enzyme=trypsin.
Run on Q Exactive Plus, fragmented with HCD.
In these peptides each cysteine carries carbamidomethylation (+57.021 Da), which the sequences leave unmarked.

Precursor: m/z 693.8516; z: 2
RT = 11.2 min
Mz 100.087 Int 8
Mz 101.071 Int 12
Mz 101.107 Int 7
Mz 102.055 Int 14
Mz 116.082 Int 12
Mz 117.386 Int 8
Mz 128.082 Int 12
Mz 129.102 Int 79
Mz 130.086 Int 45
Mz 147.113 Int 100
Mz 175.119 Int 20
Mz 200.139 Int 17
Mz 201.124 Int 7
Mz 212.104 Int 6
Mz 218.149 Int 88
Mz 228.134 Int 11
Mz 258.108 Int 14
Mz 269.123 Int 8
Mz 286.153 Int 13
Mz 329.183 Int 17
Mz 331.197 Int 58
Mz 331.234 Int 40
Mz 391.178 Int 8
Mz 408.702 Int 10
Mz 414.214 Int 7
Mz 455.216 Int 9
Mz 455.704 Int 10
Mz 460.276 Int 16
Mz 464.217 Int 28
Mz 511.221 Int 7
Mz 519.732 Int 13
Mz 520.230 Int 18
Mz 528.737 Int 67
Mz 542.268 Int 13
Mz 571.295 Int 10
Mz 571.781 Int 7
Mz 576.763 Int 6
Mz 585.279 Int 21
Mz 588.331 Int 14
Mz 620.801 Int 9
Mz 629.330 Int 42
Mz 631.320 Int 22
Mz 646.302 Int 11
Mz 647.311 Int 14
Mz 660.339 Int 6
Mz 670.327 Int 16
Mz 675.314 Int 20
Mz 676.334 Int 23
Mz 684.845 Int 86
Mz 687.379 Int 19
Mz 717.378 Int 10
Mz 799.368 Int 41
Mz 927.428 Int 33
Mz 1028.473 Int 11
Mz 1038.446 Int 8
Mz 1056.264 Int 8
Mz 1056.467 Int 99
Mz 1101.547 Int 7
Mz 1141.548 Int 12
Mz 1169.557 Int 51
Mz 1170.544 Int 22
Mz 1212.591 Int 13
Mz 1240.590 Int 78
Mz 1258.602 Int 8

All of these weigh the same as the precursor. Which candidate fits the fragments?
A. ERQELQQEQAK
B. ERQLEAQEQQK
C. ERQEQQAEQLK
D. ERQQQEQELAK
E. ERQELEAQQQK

Final answer: D, ERQQQEQELAK. Matching b and y ions: 10 for A, 8 for B, 9 for C, 21 for D and 7 for E.

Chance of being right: 99%
Annotation: imm(Q) (101.07), imm(K) (101.11), a(1) (102.06), y(1)-H2O (129.10), y(1)-NH3 (130.09), y(1) (147.11), y(2)-H2O (200.14), y(2)-NH3 (201.12), y(2) (218.15), int QE (258.11), b(2)-NH3 (269.12), b(2) (286.15), y(3) (331.23), b(6)-H2O++ (391.18), b(3) (414.21), b(7)-H2O++ (455.22), b(7)-NH3++ (455.70), y(4) (460.28), b(7)++ (464.22), b(8)-H2O++ (519.73), b(8)-NH3++ (520.23), b(8)++ (528.74), b(4) (542.27), b(9)-NH3++ (576.76), b(9)++ (585.28), y(5) (588.33), b(10)++ (620.80), y(10)++ (629.33), b(5) (670.33), prec-H2O++ (684.85), y(6) (717.38), b(6) (799.37), b(7) (927.43), a(8) (1028.47), b(8) (1056.47), y(9) (1101.55), b(9) (1169.56), a(10) (1212.59), b(10) (1240.59)